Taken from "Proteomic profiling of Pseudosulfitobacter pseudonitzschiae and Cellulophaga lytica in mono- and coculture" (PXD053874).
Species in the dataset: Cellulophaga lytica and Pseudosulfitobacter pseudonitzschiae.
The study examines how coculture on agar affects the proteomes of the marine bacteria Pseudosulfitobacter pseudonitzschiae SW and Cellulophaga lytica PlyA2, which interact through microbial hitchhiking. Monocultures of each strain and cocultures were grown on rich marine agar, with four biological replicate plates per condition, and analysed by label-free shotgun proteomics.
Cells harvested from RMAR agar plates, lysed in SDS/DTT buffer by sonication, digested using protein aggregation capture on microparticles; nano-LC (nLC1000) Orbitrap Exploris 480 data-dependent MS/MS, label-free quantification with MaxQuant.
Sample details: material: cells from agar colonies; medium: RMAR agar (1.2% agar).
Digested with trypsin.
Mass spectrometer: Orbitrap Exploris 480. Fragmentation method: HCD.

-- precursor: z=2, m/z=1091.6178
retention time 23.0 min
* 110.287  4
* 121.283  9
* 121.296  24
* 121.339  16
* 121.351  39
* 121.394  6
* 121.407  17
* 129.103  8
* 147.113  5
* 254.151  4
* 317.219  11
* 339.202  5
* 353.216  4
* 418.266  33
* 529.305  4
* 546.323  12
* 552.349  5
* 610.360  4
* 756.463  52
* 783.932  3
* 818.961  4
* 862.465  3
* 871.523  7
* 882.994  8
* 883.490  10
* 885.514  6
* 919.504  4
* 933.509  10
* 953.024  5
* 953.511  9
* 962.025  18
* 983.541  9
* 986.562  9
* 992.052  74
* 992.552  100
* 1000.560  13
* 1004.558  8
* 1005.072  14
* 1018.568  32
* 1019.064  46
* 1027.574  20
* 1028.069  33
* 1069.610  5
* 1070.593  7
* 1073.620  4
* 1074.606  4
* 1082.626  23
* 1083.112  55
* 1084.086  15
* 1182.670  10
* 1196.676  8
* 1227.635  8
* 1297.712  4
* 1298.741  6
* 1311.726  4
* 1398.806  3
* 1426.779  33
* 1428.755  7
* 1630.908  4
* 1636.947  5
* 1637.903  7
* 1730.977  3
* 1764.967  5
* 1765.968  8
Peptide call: KAPGVVYREPVTEPLQTGIK
ID confidence: 99%
Runners-up: n/a
Modifications: none
Chemical formula: C99H164N26O29
Mass error: +2.4 ppm
Cleavages seen: 13 of 19
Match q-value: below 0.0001
Protein's organism: Cellulophaga lytica
Peak assignments: {"y18++ isotope": 992.552, "y18++": 992.052, "precursor-NH3++": 1083.112, "y7": 756.463, "y19-NH3++": 1019.064, "b13": 1426.779, "y19++ isotope": 1028.069, "y4": 418.266, "b19++": 1018.568, "precursor-H2O++": 1082.626, "y19++": 1027.574, "b18++": 962.025, "b9": 1000.560, "y5": 546.323, "y3": 317.219, "b16++ isotope": 883.490, "y11": 1182.670, "b17++": 933.509, "y9": 986.562, "b18-NH3++": 953.511, "b9-NH3": 983.541, "y1-H2O": 129.103, "b16 isotope": 1765.968, "b16++": 882.994, "b11": 1196.676, "b8": 871.523, "y8": 885.514, "b16": 1764.967, "b6": 552.349, "y1": 147.113, "internal-PLQ": 339.202, "b18-H2O++": 953.024, "y14": 1630.908, "y5-NH3": 529.305, "b12": 1297.712, "internal-PGVV": 353.216, "b15++": 818.961, "internal-PGV": 254.151, "y12": 1311.726, "internal-PLQTGI": 610.360}